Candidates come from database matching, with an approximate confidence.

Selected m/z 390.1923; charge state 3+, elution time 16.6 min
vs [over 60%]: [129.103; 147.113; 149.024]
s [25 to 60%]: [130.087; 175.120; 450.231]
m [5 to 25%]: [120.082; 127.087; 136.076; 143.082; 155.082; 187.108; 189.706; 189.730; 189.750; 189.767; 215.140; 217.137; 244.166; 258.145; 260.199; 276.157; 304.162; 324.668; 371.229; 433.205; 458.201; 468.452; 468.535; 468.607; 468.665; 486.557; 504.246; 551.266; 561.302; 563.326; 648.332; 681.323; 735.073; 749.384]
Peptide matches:
* GSQFTSKEER: 99%
Error: +2.6 ppm | Cleavages seen: 6 of 9 | Protein's organism: Homo sapiens | Order not fixed by the main ion series: G1-F4
Peaks accounted for: 120.082 F immonium; 175.120 y1; 304.162 y2; 324.668 y5++; 433.205 y3; 504.246 y8-NH3++; 561.302 y4; 648.332 y5; 749.384 y6

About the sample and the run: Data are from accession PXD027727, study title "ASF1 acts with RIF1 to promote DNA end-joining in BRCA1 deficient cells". Organism: Homo sapiens. Experimental condition: strain: HEK293T; material: cells; genotype: SFB tag knock-in at endogenous RIF1 N-terminus; treatment: bait: SFB-RIF1; extract: chromatin fraction, tandem affinity purification. Digested with trypsin. Instrument: Q Exactive HF; fragmentation: HCD.